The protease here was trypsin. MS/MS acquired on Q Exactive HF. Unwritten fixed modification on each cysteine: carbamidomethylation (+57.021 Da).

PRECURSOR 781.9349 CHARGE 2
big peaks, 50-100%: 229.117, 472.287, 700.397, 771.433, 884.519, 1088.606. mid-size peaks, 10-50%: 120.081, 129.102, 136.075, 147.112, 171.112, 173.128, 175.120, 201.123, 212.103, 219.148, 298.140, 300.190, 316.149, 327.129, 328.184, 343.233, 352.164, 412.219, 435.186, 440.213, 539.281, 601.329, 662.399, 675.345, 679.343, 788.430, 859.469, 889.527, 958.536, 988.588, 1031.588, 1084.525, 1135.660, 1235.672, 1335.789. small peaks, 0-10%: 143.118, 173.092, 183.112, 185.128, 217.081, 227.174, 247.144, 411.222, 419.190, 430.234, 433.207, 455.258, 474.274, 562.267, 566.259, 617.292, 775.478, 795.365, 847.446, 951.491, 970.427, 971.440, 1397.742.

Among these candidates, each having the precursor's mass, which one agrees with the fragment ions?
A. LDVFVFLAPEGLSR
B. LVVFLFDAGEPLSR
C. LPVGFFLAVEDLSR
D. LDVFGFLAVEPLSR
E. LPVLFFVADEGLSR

Option D, LDVFGFLAVEPLSR. Matched fragment ions of the b and y series: 5 for A, 3 for B, 1 for C, 12 for D and 1 for E.

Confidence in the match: 0.99
Labelled peaks:
- immonium F, 120.081
- int(AV-CO), 143.118
- int(AV), 171.112
- y1, 175.120
- int(LA), 185.128
- a2, 201.123
- int(VF-CO), 219.148
- b2, 229.117
- int(VF), 247.144
- a3, 300.190
- b3, 328.184
- int(FGF), 352.164
- int(DVFG), 419.190
- y4-NH3, 455.258
- y4, 472.287
- y5, 601.329
- b6, 679.343
- y6, 700.397
- y7, 771.433
- y8, 884.519
- y9, 1031.588
- y10, 1088.606
- y11, 1235.672
Likely co-fragmented peptide: ATFDISLVVPNDLVALSNMPVK, charge 3, m/z 781.76; its peaks: y1 147.112, b2 173.092, y3 343.233, b4 435.186, y4 474.274, y6 675.345, y7 788.430, y8 859.469, y9 958.536, y13 1397.742